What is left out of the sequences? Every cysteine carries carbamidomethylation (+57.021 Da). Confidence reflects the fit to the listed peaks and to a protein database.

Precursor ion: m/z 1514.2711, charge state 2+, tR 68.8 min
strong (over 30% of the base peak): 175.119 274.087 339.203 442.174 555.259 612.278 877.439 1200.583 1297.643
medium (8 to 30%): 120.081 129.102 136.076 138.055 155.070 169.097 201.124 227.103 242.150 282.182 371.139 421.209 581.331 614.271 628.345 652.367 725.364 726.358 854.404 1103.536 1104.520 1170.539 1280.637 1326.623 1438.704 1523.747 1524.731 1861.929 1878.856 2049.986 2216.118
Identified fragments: {"877.439": "y8", "1103.536": "y10 +PE", "1200.583": "y11 +P", "1297.643": "y12 +P", "1523.747": "y14 +PE", "1861.929": "y17 +PLQ", "274.087": "b2 +[Acetyl]-AC", "371.139": "b3 +P", "442.174": "b4 +A", "555.259": "b5 +L", "612.278": "b6 +G", "725.364": "b7 +L", "854.404": "b8 +E", "129.102": "y1-H2O", "169.097": "int. PA", "227.103": "int. PE", "242.150": "int. LQ", "282.182": "int. PAL", "339.203": "int. LQP", "421.209": "int. PEPP", "581.331": "int. PALGLE", "120.081": "Imm-F"}
Plausible peptides: {"[Acetyl]-ACPALGLEALQPLQPEPPPEPAFSEAQK": 0.90}
Calculated monoisotopic mass: 3026.5059 Da
Matched intensity: 69%
Protein match: LIM and calponin homology domains-containing protein 1 (LIMCH1, Q9UPQ0)

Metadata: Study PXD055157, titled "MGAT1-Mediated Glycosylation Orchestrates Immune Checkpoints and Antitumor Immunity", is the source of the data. The analysed material came from Homo sapiens. Conditions of this sample: strain: MDA-MB-468; material: cell lysate; extract: anti-Flag immunopurification, on-bead digest. Protease used: trypsin. Recorded with HCD fragmentation (instrument: Q Exactive Plus).